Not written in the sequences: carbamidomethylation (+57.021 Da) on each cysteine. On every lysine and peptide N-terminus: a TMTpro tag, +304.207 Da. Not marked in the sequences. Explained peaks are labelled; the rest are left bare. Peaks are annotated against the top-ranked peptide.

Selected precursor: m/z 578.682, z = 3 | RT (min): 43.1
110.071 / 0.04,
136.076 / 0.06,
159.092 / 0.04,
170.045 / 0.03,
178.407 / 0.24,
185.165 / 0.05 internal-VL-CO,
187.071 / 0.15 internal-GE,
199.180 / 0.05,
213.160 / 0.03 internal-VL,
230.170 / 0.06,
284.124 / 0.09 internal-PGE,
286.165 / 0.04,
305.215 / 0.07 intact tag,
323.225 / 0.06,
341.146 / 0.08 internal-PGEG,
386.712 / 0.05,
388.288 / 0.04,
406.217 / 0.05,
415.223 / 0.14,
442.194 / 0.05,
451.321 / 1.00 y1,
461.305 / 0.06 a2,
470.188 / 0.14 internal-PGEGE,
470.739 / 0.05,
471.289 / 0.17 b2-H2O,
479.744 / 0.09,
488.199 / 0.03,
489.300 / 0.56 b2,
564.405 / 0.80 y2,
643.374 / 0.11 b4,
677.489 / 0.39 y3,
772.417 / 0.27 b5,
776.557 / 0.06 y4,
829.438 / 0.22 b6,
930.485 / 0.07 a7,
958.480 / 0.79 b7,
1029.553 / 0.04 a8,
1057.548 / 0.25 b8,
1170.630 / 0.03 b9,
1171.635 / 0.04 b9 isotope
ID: PSPGEGEVLLK
How sure: 99%
Mods: only the fixed ones
Molecular formula: C66[13C]14H134N14[15N]4O23
Matched intensity: 83%
Bonds covered: 8 of 10
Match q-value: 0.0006
Species: Homo sapiens
Observed mass: 1733.024 Da
Residues whose order the peaks leave open: P1-S2, P3-G4

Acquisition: The sample material stems from Homo sapiens. Sample details: strain: HCT116; material: cell lysate; extract: soluble fraction after 48-58 °C heat gradient; multiplexed treatments: water control, O-acetyl-ADP-ribose, ADP-ribose, nicotinamide, NAD, AMP (1 mM each). The proteins were cleaved with trypsin. The instrument was Orbitrap Fusion Lumos, and the fragmentation method was HCD.